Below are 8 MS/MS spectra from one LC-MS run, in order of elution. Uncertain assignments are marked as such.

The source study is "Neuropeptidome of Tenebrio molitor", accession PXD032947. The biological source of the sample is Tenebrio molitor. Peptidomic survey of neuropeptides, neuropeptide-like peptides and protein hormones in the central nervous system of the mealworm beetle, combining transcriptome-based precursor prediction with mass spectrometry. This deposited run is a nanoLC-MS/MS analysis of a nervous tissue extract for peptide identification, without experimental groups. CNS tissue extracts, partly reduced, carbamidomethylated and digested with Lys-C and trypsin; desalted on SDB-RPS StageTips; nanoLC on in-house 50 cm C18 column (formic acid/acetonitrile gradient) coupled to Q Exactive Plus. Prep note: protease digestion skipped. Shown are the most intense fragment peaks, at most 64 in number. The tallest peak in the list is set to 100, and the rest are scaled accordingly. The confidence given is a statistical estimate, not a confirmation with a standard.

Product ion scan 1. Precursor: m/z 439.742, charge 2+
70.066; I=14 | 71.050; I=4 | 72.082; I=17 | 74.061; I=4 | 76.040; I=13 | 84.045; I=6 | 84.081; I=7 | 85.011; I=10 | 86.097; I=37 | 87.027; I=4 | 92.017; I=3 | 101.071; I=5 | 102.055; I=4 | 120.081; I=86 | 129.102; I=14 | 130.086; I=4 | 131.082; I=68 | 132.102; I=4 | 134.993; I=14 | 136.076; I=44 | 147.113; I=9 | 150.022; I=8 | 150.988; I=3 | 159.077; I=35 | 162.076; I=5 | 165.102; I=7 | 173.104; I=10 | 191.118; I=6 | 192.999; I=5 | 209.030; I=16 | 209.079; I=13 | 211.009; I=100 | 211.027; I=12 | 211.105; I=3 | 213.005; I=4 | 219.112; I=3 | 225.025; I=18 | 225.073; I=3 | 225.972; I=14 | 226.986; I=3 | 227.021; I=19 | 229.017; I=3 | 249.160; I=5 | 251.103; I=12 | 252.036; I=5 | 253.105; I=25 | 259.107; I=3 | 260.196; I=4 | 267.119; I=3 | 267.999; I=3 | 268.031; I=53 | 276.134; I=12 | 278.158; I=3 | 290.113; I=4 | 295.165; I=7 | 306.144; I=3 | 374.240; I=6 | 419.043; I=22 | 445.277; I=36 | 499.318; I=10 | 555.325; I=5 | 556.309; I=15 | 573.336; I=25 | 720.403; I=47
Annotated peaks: 147.113 y1 +K | 260.196 y2 +L | 374.240 y3 +N | 445.277 y4 +A | 573.336 y5 +Q | 720.403 y6 +F | 159.077 b2 +SA | 306.144 b3 +F | 129.102 y1-H2O | 130.086 y1-NH3 | 556.309 y5-NH3 | 131.082 a2 | 84.045 Imm-Q-NH3 | 84.081 Imm-K-NH3 | 86.097 Imm-L/I | 101.071 Imm-Q | 120.081 Imm-F
Proposed sequence: SAFQANLK
Confidence: secure, 98%
Could also be: -
Molecular formula: C39H63N11O12; Calculated mass: 877.4658 Da; Cleavages seen: 6 of 7

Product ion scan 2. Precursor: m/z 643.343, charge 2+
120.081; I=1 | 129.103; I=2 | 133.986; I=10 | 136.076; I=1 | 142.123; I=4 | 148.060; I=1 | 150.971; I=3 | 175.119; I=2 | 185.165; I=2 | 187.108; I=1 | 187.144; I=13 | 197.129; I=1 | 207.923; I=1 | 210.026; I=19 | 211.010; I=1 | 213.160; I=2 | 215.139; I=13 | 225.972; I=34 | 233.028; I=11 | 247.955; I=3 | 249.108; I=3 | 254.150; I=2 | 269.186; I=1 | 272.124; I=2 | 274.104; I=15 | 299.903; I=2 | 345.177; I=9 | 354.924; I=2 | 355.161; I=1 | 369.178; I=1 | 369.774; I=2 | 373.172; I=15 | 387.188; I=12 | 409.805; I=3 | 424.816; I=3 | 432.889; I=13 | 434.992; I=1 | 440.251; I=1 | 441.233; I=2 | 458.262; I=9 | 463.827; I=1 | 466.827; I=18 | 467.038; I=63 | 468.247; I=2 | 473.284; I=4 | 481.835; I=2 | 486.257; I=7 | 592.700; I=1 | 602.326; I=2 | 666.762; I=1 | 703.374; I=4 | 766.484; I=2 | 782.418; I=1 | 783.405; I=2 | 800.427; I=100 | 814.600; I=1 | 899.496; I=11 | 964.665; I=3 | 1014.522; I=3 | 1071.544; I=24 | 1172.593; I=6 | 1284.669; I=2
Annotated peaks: 175.119 y1 +R | 473.284 y4 +AQV | 602.326 y5 +E | 703.374 y6 +T | 800.427 y7 +P | 899.496 y8 +V | 1014.522 y9 +D | 1071.544 y10 +G | 1172.593 y11 +T | 215.139 b2 +IT | 387.188 b4 +GD | 486.257 b5 +V | 782.418 y7-H2O | 783.405 y7-NH3 | 197.129 b2-H2O | 254.150 b3-H2O | 369.178 b4-H2O | 468.247 b5-H2O | 187.144 a2 | 458.262 a5 | 272.124 int. GDV | 274.104 int. TGD | 373.172 int. TGDV
Proposed sequence: ITGDVPTEAQVR
Confidence: secure, 99%
Could also be: -
Molecular formula: C54H92N16O20; Calculated mass: 1284.6674 Da; Cleavages seen: 9 of 11

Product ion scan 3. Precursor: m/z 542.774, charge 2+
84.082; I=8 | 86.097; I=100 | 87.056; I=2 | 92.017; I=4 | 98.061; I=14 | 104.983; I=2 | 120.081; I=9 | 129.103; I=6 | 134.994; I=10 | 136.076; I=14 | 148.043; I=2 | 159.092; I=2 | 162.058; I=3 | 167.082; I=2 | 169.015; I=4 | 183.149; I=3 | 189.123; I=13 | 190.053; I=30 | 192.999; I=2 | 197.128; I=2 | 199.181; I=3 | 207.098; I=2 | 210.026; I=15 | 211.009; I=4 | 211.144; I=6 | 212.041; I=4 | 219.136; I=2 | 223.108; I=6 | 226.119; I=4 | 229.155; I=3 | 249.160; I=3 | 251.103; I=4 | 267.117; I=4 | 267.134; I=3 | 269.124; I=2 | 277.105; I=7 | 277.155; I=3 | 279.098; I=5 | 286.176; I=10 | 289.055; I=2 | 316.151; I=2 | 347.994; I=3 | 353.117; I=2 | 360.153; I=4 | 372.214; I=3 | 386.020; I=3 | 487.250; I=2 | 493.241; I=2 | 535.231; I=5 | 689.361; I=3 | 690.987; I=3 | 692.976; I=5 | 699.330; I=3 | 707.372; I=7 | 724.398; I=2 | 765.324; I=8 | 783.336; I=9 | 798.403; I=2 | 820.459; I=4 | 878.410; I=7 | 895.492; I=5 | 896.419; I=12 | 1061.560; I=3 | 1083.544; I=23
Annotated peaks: 189.123 y2 +IG | 895.492 y8 | 190.053 b1 +(ac)-M(ox) | 353.117 b2 +Y | 783.336 b6 | 896.419 b7 +L | 765.324 b6-H2O | 878.410 b7-H2O | 162.058 a1 | 223.108 int. YS-CO | 251.103 int. YS | 493.241 int. YSNK | 84.082 Imm-K-NH3 | 86.097 Imm-L/I | 87.056 Imm-N | 136.076 Imm-Y
Proposed sequence: (ac)-M(ox)YSNKTLIG
Confidence: secure, 98%
Could also be: -
Molecular formula: C47H77N11O16S; Calculated mass: 1083.5270 Da; Cleavages seen: 4 of 8

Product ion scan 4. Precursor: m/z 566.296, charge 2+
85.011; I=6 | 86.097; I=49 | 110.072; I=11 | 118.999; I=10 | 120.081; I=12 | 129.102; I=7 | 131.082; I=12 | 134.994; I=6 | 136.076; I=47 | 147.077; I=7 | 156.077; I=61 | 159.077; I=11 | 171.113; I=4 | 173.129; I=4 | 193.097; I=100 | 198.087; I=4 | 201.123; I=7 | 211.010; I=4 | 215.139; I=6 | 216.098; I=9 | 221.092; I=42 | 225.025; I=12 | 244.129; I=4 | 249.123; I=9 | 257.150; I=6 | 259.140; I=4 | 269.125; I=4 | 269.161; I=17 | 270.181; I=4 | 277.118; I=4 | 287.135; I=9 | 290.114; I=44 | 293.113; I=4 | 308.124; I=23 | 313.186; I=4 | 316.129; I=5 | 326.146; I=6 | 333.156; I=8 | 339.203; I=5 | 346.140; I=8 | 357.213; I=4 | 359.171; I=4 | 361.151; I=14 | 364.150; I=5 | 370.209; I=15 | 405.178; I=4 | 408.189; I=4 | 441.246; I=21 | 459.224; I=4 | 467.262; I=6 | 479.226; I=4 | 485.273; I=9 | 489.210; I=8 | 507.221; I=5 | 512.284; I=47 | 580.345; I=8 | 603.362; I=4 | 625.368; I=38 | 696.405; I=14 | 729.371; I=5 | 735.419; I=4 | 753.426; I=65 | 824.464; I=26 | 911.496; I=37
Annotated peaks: 156.077 y1 +H | 269.161 y2 +L | 370.209 y3 +T | 441.246 y4 +A | 512.284 y5 +A | 625.368 y6 +I | 313.186 y6²⁺ | 696.405 y7 +A | 753.426 y8 +G | 824.464 y9 +A | 911.496 y10 +S | 221.092 b2 +GY | 308.124 b3 +S | 507.221 b6 +AGA | 735.419 y8-H2O | 290.114 b3-H2O | 361.151 b4-H2O | 489.210 b6-H2O | 193.097 a2 | 479.226 a6 | 131.082 int. SA-CO | 159.077 int. SA | 198.087 int. SAG-H2O | 215.139 int. TL | 216.098 int. SAG | 244.129 int. AAT | 287.135 int. SAGA | 357.213 int. IAAT | 86.097 Imm-L/I | 110.072 Imm-H | 136.076 Imm-Y
Proposed sequence: GYSAGAIAATLH
Confidence: secure, 99%
Could also be: -
Molecular formula: C50H78N14O16; Calculated mass: 1130.5720 Da; Cleavages seen: 10 of 11

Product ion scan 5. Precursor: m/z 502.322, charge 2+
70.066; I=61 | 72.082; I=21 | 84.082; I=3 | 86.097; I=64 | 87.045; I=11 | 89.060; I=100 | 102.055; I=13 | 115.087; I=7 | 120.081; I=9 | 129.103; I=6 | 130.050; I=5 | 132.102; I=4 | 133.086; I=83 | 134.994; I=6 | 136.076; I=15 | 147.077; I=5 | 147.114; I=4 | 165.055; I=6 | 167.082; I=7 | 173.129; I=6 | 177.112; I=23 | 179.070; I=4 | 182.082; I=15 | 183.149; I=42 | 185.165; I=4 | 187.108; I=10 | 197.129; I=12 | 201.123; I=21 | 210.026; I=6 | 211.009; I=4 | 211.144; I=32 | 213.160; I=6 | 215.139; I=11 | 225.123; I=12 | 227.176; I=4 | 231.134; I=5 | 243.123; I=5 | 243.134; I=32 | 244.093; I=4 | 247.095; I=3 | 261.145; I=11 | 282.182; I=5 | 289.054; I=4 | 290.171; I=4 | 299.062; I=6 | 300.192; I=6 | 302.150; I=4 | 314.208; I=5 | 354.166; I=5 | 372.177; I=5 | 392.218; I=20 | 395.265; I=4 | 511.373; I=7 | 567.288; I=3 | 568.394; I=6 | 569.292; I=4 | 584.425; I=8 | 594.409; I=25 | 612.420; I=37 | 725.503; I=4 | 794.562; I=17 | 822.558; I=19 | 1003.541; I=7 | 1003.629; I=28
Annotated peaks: 182.082 y1 +Y | 392.218 y3 +PI | 511.373 b4 | 612.420 b5 +T | 822.558 b7 +PI | 594.409 b5-H2O | 584.425 a5 | 794.562 a7 | 1003.629 precursor | 70.066 Imm-P | 84.082 Imm-K-NH3 | 86.097 Imm-L/I | 136.076 Imm-Y
Proposed sequence: RLKLTPIY
Confidence: uncertain, 55%
Could also be: -

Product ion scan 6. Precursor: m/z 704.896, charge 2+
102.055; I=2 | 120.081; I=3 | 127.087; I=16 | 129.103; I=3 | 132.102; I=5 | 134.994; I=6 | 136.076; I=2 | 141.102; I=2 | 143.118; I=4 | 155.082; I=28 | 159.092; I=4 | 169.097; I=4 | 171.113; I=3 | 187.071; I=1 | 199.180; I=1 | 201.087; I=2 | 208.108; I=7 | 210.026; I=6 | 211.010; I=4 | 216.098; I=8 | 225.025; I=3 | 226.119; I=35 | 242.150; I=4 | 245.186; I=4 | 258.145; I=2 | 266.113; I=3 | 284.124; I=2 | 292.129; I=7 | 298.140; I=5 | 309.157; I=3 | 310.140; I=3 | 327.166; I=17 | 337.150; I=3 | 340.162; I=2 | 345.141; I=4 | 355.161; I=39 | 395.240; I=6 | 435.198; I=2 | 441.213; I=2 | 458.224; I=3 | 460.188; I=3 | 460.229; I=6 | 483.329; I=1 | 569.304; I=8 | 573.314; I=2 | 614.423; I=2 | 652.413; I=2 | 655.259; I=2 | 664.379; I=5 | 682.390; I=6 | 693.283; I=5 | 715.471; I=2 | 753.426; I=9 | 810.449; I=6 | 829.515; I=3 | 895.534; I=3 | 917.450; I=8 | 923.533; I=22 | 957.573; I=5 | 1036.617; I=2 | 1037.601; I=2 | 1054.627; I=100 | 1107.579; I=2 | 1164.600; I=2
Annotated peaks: 132.102 y1 +L | 245.186 y2 +L | 614.423 y6 | 715.471 y7 +T | 829.515 y8 +N | 957.573 y10 +GA | 1054.627 y11 +P | 155.082 b2 +GP | 226.119 b3 +A | 355.161 b4 +E | 1107.579 b12 | 1164.600 b13 +G | 1036.617 y11-H2O | 1037.601 y11-NH3 | 208.108 b3-H2O | 337.150 b4-H2O | 127.087 a2 | 327.166 a4 | 141.102 int. PA-CO | 143.118 int. GL-CO | 169.097 int. PA | 171.113 int. GL | 201.087 int. AE | 216.098 int. NT | 242.150 int. IAG | 266.113 int. EPG-H2O | 284.124 int. EPG | 298.140 int. PAE | 340.162 int. PGAN | 569.304 int. PGANTK | 102.055 Imm-E
Proposed sequence: GPAEPGANTKIAGLL
Confidence: secure, 99%
Could also be: -
Molecular formula: C62H105N17O20; Calculated mass: 1407.7722 Da; Cleavages seen: 10 of 14

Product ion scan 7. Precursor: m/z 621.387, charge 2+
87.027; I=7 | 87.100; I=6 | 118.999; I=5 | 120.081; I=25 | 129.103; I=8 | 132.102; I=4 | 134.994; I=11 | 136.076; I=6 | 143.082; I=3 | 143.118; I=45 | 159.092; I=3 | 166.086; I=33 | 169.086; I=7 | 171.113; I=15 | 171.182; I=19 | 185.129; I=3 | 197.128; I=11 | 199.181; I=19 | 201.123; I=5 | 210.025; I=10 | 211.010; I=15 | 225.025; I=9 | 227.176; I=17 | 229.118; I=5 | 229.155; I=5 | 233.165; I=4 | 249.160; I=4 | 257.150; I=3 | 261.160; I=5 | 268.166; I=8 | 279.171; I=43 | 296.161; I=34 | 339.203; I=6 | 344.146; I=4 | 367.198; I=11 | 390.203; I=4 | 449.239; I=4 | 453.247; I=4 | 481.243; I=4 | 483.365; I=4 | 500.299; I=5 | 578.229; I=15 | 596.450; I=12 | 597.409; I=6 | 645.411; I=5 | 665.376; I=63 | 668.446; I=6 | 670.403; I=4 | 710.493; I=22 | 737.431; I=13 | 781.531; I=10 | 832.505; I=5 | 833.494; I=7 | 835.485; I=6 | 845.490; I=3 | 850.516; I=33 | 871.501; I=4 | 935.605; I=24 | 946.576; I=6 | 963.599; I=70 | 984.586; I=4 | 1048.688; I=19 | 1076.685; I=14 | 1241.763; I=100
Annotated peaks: 166.086 y1 +F | 279.171 y2 +I | 296.161 b3 +(pyro)-QLA | 367.198 b4 +A | 481.243 b5 +N | 737.431 b7 +KK | 850.516 b8 +I | 963.599 b9 +I | 1076.685 b10 +I | 261.160 y2-H2O | 832.505 b8-H2O | 833.494 b8-NH3 | 946.576 b9-NH3 | 197.128 a2 | 268.166 a3 | 339.203 a4 | 453.247 a5 | 935.605 a9 | 1048.688 a10 | 1241.763 precursor | 483.365 int. KKII | 120.081 Imm-F
Proposed sequence: (pyro)-QLAANKKIIIF
Confidence: secure, 99%
Could also be: -
Molecular formula: C60H100N14O14; Calculated mass: 1240.7543 Da; Cleavages seen: 7 of 10

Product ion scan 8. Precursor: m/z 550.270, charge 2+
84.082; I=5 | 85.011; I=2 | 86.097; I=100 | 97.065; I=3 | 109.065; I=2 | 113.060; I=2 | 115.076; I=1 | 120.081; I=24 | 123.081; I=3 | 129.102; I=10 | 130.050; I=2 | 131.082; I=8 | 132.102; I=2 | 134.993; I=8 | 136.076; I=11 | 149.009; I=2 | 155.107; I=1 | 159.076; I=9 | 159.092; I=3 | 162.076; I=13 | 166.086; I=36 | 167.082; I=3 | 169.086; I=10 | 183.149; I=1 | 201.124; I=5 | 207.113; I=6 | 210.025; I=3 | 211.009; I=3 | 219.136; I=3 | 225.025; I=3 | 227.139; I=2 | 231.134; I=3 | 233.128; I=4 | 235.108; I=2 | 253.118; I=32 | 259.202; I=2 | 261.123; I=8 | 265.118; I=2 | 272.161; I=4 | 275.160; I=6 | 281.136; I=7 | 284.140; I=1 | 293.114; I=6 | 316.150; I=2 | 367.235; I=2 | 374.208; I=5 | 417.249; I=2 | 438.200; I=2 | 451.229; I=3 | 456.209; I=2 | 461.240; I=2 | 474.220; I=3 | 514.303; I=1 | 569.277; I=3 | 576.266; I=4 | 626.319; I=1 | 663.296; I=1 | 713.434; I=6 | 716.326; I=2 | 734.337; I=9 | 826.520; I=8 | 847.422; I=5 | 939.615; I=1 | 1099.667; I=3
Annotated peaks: 166.086 y1 +F | 253.118 y2 +S | 626.319 y5 +PYL | 159.076 b2 +SA | 272.161 b3 +L | 474.220 b5 +SD | 734.337 b7 +PY | 847.422 b8 +L | 235.108 y2-H2O | 456.209 b5-H2O | 716.326 b7-H2O | 131.082 a2 | 201.124 int. LS | 233.128 int. PY-CO | 261.123 int. PY | 316.150 int. LSD | 374.208 int. PYL | 461.240 int. PYLS | 86.097 Imm-L/I | 120.081 Imm-F | 136.076 Imm-Y
Proposed sequence: SALSDPYLSF
Confidence: probable, 95%
Could also be: -
Molecular formula: C51H74N10O17; Calculated mass: 1098.5233 Da; Cleavages seen: 6 of 9